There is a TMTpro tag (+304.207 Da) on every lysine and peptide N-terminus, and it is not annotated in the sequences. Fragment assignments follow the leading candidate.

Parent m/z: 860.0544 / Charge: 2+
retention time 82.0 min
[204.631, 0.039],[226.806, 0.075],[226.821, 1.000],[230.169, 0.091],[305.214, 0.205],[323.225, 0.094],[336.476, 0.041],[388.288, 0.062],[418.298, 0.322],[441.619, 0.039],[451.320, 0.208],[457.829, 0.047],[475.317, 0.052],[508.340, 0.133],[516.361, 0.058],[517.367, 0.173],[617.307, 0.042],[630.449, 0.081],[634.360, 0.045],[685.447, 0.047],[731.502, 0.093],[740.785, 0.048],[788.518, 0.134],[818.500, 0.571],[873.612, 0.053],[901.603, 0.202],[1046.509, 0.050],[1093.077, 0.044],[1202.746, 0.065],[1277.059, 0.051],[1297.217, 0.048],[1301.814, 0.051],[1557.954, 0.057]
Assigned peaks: cleaved tag = 305.214; b1 = 418.298; y1 = 451.320; y2 = 508.340; b2 = 517.367; b3 = 630.449; b4 = 731.502; b5 = 788.518; y5 = 818.500; a6 = 873.612; b6 = 901.603; y9 = 1202.746; y10 = 1301.814
Candidate peptides:
* IVLTGLPNVGK (near certain, 99%)
PTMs: only the fixed ones
Molecular formula: C67[13C]14H141N15[15N]4O20
Theoretical neutral mass: 1718.0951 Da
Mass error: -0.5 ppm
From protein: tRNA modification GTPase MnmE (mnmE, Q6MGL5)
Organism: Bdellovibrio bacteriovorus
Measured neutral mass: 1718.094 Da

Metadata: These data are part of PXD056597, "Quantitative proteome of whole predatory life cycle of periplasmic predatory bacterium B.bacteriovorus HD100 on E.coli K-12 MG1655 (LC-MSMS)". The sample was taken from Bdellovibrio bacteriovorus HD100. The sample: strain: HD100 and K-12 MG1655; material: cell pellet; genotype: wild type; medium: Ca/HEPES buffer. Protease: trypsin. Acquisition was done on Orbitrap Fusion Lumos.